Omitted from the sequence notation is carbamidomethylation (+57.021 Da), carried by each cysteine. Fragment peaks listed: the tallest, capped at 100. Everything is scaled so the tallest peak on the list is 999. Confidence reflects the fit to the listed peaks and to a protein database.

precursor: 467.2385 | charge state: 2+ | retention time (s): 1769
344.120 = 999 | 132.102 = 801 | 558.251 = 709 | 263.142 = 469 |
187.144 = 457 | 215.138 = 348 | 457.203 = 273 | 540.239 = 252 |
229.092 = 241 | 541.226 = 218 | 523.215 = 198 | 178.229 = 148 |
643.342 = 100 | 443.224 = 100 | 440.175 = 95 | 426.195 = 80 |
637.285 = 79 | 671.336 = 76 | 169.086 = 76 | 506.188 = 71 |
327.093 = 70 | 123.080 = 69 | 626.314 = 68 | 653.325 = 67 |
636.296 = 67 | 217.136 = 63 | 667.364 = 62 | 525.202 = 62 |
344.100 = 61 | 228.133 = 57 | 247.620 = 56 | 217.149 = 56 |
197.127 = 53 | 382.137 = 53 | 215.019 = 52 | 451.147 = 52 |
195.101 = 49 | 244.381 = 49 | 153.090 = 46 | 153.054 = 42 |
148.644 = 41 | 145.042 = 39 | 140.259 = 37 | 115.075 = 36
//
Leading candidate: TLNNDIML - 99%
Mods: none | Intensity explained: 75% | Cleavages seen: 5 of 7 | Neutral mass: 932.462 Da | Specificity: one end was not made by the enzyme
Peak labels: 132.102 is y1 +L; 263.142 is y2 +M; 215.138 is b2 +TL; 443.224 is b4 +NN; 558.251 is b5 +D; 671.336 is b6 +I; 197.127 is b2-H2O; 426.195 is b4-NH3; 540.239 is b5-H2O; 541.226 is b5-NH3; 653.325 is b6-H2O; 187.144 is a2; 643.342 is a6; 228.133 is LN internal; 229.092 is NN internal; 344.120 is NND internal; 457.203 is LNND internal

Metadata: Sample species: Homo sapiens. Sample details: material: EGFR immunoprecipitate from colorectal cancer cells (in-gel digest); extract: EGFR immunoprecipitation, ~170 kDa gel band. Enzyme: trypsin. Spectra from Orbitrap Fusion, fragmentation method HCD.